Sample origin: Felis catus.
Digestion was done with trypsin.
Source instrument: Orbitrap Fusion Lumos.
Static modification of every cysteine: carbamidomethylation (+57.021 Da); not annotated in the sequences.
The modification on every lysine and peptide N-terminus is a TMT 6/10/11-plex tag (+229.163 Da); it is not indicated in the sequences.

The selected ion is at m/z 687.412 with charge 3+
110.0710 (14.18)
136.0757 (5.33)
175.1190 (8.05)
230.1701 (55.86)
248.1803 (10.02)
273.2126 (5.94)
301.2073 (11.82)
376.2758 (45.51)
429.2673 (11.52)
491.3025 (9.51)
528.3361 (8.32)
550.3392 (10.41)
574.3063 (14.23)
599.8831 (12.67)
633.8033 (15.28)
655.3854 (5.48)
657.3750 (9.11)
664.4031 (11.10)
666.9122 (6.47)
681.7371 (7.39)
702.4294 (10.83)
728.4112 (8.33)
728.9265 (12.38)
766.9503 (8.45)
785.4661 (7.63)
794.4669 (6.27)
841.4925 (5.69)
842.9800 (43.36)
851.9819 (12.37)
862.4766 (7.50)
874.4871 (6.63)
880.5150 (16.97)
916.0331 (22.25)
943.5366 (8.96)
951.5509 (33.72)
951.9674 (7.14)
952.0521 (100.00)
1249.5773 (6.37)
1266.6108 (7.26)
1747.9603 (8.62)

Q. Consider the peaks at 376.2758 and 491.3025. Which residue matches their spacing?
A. A residue mass of 115.0269, that of aspartate (D), matches the observed gap of 115.0267.

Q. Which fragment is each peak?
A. 230.1701 cleaved tag, 273.2126 a1, 301.2073 b1, 376.2758 y1, 429.2673 b2, 491.3025 y2, 528.3361 b3, 599.8831 b7^2+, 657.3750 b4, 664.4031 b8^2+, 666.9122 y7^2+, 681.7371 parent-NH3^3+, 702.4294 y8^2+, 728.4112 b5, 728.9265 b9^2+, 766.9503 y9^2+, 785.4661 b10^2+, 841.4925 b6, 842.9800 b11^2+, 862.4766 y5, 880.5150 y11^2+

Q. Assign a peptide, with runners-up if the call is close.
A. AQVEALKEELDK (confidence 0.99)

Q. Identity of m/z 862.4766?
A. It is y5 at m/z 862.4766: the last 5 residues (EELDK), charge 1+.

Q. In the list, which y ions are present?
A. y1, y2, y5, y7, y8, y9 and y11.

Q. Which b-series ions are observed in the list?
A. b1, b2, b3, b4, b5, b6, b7, b8, b9, b10 and b11.

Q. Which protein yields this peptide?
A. Myosin VB (A0ABI7YAT4), residues 1364 to 1375 (other genes whose proteins hold it: 7).